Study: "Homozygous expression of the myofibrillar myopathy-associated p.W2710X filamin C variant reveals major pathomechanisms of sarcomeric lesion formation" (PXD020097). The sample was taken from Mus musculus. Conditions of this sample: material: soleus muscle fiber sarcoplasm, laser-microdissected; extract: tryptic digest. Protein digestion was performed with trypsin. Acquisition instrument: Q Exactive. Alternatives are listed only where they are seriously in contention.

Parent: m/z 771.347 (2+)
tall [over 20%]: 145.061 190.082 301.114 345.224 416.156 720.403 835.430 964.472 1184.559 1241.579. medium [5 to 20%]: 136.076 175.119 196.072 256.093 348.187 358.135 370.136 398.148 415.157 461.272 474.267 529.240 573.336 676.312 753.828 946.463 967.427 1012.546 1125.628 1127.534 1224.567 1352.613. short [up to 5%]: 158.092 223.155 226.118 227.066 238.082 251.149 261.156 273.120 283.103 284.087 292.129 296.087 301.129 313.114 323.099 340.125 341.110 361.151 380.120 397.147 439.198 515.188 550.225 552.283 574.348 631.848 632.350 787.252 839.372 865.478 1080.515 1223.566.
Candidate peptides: {"(cam)-DQGGYEDFVEGLR": 0.35, "D(cam)QGGYEDFVEGLR": 0.35}
These differ only in where the modification sits.
Peak labels for the leading candidate:
136.076 → imm. Y
145.061 → a1
158.092 → y1-NH3
175.119 → y1
273.120 → a2
283.103 → b2-H2O
284.087 → b2-NH3
301.114 → b2
340.125 → b3-H2O
341.110 → b3-NH3
345.224 → y3
358.135 → b3
397.147 → b4-H2O
415.157 → b4
474.267 → y4
573.336 → y5
676.312 → y12-H2O²⁺
720.403 → y6
835.430 → y7
946.463 → y8-H2O
964.472 → y8
1127.534 → y9
1184.559 → y10
1223.566 → y11-H2O
1224.567 → y11-H2O iso1
1241.579 → y11
1352.613 → y12-NH3